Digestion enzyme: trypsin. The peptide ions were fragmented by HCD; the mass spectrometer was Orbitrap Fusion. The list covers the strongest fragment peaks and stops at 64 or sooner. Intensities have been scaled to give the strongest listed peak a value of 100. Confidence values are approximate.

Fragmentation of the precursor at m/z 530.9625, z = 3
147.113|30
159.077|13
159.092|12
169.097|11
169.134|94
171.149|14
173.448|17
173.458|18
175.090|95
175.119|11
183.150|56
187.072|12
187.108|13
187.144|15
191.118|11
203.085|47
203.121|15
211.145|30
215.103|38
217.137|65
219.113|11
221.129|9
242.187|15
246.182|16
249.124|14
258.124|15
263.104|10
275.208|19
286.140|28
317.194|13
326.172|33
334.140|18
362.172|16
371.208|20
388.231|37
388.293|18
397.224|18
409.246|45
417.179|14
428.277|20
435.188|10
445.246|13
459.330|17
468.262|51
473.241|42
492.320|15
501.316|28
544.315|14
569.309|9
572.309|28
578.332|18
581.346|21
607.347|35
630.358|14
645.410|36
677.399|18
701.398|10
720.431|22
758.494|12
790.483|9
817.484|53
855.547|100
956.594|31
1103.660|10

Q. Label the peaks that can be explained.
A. 147.113 is y1 | 275.208 is y2 | 388.293 is y3 | 459.330 is y4 | 645.410 is y5 | 758.494 is y6 | 855.547 is y7 | 428.277 is y7²⁺ | 956.594 is y8 | 1103.660 is y9 | 203.085 is b2 | 417.179 is b4 | 175.090 is a2 | 286.140 is internal-VDA | 334.140 is internal-DAF | 371.208 is internal-IWA | 397.224 is internal-PIW | 435.188 is internal-DAFT | 468.262 is internal-PIWA | 581.346 is internal-PIWAL | 159.092 is Imm-W

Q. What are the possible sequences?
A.
1. AMVDAFTPIWALKK 99%
Probably co-isolated: VVLHEVLTAELAAAR (3+), giving 175.119 is y1 | 317.194 is y3 | 388.231 is y4 | 501.316 is y5 | 578.332 is b5 | 630.358 is y6 | 677.399 is b6 | 701.398 is y7 | 790.483 is b7